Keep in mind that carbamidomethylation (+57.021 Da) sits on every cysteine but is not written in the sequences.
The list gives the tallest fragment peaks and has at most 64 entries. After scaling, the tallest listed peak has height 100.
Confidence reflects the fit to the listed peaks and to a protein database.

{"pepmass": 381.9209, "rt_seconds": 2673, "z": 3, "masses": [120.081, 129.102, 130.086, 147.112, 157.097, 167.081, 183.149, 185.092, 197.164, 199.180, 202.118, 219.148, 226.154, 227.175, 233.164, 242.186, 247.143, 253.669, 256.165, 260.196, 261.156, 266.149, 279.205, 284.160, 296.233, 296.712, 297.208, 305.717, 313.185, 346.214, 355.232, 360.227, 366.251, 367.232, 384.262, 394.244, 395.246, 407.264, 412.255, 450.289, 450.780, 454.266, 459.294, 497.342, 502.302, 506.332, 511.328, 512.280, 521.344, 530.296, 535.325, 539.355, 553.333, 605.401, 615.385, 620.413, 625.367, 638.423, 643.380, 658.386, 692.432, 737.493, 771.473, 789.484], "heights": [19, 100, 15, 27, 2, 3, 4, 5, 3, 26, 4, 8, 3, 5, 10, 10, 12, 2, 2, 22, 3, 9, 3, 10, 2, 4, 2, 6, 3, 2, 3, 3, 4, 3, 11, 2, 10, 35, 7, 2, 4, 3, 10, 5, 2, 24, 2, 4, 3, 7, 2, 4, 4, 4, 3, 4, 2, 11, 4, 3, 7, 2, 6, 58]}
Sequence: LIKPSVVFLK (0.99)
PTMs: none
Monoisotopic mass: 1142.7427 Da
Mass error: -1.6 ppm
Cleavages seen: 8 of 9
Source protein: Bis(5'-adenosyl)-triphosphatase (FHIT, P49789)
Residues: 9-18
Taxon: Homo sapiens
Observed mass: 1142.741 Da
Annotation:
120.081	Imm-F
129.102	y1-H2O
130.086	y1-NH3
147.112	y1
157.097	internal-PS-CO
167.081	internal-PS-H2O
185.092	internal-PS
199.180	a2
219.148	internal-VF-CO
226.154	internal-KP
227.175	b2
242.186	y2-H2O
247.143	internal-VF
253.669	y4(2+)
260.196	y2
266.149	internal-PSV-H2O
284.160	internal-PSV
313.185	internal-KPS
346.214	internal-VVF
360.227	internal-VFL
395.246	y7(2+)
407.264	y3
412.255	internal-KPSV
450.289	y8-H2O(2+)
450.780	y8-NH3(2+)
459.294	y8(2+)
506.332	y4
521.344	b5-H2O
530.296	internal-PSVVF
539.355	b5
605.401	y5
620.413	b6-H2O
638.423	b6
643.380	internal-PSVVFL
692.432	y6
737.493	b7
771.473	y7-H2O
789.484	y7

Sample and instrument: organism=Homo sapiens. These are HCD spectra.